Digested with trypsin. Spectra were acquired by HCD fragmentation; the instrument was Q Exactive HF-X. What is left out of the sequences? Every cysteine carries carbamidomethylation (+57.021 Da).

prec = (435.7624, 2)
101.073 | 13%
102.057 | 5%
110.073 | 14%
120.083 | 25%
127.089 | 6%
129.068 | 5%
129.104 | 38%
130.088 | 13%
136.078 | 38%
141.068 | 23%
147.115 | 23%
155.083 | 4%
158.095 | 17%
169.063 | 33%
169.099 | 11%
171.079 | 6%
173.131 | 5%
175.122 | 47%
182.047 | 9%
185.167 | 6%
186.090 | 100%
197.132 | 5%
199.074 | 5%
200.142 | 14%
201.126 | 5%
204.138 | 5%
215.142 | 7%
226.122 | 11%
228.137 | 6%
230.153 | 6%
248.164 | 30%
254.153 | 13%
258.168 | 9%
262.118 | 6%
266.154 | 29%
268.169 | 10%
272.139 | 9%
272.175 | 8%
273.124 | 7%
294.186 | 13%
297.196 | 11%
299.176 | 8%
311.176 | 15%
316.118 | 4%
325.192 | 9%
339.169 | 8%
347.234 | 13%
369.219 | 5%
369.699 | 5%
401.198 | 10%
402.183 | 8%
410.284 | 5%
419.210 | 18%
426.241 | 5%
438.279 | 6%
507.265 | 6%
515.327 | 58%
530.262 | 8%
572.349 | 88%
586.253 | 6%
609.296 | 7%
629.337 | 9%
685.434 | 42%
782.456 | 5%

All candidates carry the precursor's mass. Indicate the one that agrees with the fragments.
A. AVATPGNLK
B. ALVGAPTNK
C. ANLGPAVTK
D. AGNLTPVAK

C, which is ANLGPAVTK. Per candidate, the matched b and y ions number 1 for A, 1 for B, 8 for C and 3 for D.

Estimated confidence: 0.99
Peak labels:
y(1) 147.115
y(2) 248.164
y(3) 347.234
y(5) 515.327
y(5) 2+ 258.168
y(6) 572.349
y(7) 685.434
b(2) 186.090
b(3) 299.176
y(1)-H2O 129.104
y(1)-NH3 130.088
y(2)-H2O 230.153
y(4)-NH3 2+ 201.126
y(8)-NH3 782.456
b(2)-NH3 169.063
b(4)-NH3 339.169
b(6)-NH3 507.265
a(2) 158.095
internal-GP-CO 127.089
internal-GP 155.083
internal-PA 169.099
internal-NL-CO 200.142
internal-GPA 226.122
internal-NL 228.137
internal-LGP 268.169
internal-GPAV 325.192
internal-PAVT 369.219